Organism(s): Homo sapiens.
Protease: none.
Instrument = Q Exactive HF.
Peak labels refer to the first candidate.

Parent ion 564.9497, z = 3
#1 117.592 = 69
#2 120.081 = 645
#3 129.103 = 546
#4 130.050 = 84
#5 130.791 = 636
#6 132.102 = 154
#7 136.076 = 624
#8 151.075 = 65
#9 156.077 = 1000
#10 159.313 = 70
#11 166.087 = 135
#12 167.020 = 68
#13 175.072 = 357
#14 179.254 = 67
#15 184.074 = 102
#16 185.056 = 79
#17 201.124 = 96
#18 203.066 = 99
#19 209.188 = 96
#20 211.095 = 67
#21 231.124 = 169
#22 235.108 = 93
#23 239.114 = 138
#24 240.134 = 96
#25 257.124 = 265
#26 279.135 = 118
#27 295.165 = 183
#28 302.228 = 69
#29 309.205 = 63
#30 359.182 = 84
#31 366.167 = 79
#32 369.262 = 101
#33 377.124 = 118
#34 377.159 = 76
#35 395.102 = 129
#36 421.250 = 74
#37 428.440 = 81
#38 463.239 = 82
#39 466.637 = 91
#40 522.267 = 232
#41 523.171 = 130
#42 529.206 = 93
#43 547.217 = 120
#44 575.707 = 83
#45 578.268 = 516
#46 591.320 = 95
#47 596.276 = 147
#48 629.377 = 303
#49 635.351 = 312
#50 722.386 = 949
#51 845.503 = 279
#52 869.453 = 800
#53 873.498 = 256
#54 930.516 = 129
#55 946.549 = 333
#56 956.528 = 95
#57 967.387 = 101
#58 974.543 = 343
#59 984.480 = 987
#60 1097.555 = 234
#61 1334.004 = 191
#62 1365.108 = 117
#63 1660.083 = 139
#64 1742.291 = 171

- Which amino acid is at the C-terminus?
  Y (tyrosine).

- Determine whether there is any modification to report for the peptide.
  No modification to report.

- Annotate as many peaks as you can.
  [(984.480, "y8"), (722.386, "y6"), (869.453, "y7"), (120.081, "immonium F"), (136.076, "immonium Y"), (578.268, "b5-H2O"), (175.072, "a2"), (635.351, "y5"), (1097.555, "y9"), (522.267, "y4"), (596.276, "b5"), (279.135, "y2"), (203.066, "b2"), (201.124, "internal SL"), (235.108, "internal FS"), (185.056, "b2-H2O"), (366.167, "y3")]

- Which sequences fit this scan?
  DSQKHIDFSLRSPY - confident

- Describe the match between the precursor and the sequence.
  Theoretical m/z 564.9495; mass error +0.3 ppm.

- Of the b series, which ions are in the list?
  b2 and b5.

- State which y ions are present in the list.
  y2, y3, y4, y5, y6, y7, y8 and y9.